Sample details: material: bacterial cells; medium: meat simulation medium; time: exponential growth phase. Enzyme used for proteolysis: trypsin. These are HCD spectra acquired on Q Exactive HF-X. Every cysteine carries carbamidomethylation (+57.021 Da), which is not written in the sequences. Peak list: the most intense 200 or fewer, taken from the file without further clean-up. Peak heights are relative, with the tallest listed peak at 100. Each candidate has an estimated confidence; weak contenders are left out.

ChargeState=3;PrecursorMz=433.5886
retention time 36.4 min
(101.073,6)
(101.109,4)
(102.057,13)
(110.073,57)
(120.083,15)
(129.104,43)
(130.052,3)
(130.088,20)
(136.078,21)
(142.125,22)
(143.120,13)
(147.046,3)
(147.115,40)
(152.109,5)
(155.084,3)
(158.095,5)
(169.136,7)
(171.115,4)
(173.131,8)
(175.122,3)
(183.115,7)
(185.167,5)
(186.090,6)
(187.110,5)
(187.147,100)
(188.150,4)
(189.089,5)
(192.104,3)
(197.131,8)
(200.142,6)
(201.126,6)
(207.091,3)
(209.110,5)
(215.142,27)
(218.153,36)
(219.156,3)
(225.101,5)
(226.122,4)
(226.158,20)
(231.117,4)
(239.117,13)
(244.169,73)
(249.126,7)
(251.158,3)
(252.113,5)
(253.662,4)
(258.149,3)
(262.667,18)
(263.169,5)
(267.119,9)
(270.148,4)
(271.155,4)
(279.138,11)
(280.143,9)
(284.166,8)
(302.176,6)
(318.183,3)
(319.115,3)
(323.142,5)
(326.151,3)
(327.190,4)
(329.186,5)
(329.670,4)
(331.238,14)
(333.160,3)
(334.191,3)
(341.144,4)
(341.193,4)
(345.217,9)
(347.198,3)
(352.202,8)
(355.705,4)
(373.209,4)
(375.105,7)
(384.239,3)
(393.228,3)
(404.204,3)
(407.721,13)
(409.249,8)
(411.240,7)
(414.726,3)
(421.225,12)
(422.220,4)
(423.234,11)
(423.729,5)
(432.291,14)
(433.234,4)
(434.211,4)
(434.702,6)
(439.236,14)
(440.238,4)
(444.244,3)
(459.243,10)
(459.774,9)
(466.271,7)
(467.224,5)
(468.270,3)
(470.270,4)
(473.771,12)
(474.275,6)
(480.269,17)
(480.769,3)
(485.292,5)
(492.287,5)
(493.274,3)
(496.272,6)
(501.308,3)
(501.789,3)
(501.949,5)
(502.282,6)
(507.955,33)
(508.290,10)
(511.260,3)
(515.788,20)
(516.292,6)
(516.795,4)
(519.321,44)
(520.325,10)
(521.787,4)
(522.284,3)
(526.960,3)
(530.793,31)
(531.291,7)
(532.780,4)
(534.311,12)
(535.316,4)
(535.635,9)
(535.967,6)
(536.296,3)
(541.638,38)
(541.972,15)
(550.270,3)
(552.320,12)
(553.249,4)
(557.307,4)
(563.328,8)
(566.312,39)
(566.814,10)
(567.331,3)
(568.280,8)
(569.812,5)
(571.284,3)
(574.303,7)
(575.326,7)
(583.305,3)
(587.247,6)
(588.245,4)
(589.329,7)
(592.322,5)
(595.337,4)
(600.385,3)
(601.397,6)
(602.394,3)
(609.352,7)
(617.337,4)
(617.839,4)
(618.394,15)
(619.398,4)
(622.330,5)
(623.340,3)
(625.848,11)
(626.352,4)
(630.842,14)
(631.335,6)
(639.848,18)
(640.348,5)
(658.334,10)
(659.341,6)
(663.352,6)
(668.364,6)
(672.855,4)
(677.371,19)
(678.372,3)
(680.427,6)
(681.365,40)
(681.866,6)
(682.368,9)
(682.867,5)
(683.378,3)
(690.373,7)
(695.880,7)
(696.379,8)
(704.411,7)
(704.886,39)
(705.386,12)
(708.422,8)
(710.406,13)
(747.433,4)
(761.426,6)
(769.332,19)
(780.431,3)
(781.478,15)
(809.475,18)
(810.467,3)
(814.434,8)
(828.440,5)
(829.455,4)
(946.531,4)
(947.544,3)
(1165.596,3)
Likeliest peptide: LTHSIEVSTIAK
Reliability: fair
Not ruled out: LTHSLEVSTIAK - speculative
Neutral mass: 1297.744 Da
Annotated peaks, assuming the first:
- 101.109: immonium K
- 102.057: immonium E
- 110.073: immonium H
- 129.104: y1-H2O
- 130.088: y1-NH3
- 147.115: y1
- 187.147: a2
- 188.150: a2 M+1
- 197.131: b2-H2O
- 200.142: y2-H2O
- 201.126: y2-NH3
- 215.142: b2
- 218.153: y2
- 219.156: y2 M+1
- 251.158: y5-H2O^2+
- 284.166: internal STI-H2O
- 302.176: internal STI
- 326.151: internal THS
- 331.238: y3
- 334.191: b3-H2O
- 352.202: b3
- 411.240: a4
- 421.225: b4-H2O
- 439.236: b4
- 440.238: b4 M+1
- 501.308: y5-H2O
- 519.321: y5
- 520.325: y5 M+1
- 534.311: b5-H2O
- 535.316: b5-H2O M+1
- 552.320: b5
- 600.385: y6-H2O
- 618.394: y6
- 619.398: y6 M+1
- 663.352: b6-H2O
- 681.365: b6
- 682.368: b6 M+1
- 683.378: b6 M+2
- 747.433: y7
- 780.431: b7